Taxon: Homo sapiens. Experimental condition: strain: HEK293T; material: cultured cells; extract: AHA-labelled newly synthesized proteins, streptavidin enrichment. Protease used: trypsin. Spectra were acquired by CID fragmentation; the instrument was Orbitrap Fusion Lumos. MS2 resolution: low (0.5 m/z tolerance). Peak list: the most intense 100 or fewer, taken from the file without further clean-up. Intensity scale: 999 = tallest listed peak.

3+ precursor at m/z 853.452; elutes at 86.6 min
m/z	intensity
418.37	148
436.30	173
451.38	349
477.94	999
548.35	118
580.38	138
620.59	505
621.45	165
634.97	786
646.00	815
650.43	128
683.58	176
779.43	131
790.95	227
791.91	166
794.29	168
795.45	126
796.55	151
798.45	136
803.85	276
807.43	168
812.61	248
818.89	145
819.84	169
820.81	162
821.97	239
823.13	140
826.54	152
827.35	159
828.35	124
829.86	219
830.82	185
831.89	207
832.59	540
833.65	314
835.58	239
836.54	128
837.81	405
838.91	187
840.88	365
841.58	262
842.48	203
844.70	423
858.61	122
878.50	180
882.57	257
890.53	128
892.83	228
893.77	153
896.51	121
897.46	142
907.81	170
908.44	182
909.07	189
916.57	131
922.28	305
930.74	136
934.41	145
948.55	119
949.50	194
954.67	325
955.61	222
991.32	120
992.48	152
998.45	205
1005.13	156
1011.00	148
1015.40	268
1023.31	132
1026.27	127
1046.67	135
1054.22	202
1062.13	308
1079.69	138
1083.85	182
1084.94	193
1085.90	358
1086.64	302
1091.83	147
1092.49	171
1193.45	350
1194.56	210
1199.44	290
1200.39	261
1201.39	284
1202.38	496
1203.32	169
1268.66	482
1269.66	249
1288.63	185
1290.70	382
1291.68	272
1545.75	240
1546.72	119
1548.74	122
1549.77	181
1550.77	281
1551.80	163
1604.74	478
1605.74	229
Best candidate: (tmtpro)-IRPPADWQPPFAVEVDNFR
Certainty: 0.99
Modified residues: a TMTpro tag on the N-terminus
Chemical formula: C113[13C]7H177N29[15N]2O31
Calculated mass: 2557.3402 Da
Explained intensity: 33%
Backbone bonds with an ion: 9 of 18
Neutral mass: 2557.334 Da
Residues the ladder does not order: R2-D6, W7-Q8, P10-F11, V15-D16, N17-R19
Peak labels: 436.30: y3, 650.43: y5, 779.43: y6, 878.50: y7, 949.50: y8, 1193.45: y10, 1290.70: y11, 646.00: y11++, 1604.74: y13, 418.37: b1, 954.67: b6, 477.94: b6++, 1268.66: b8, 634.97: b8++, 683.58: b9++, 840.88: b12++, 890.53: b13++, 1062.13: b16++, 955.61: b6 M+1, 1194.56: y10 M+1, 1269.66: b8 M+1, 1291.68: y11 M+1, 1605.74: y13 M+1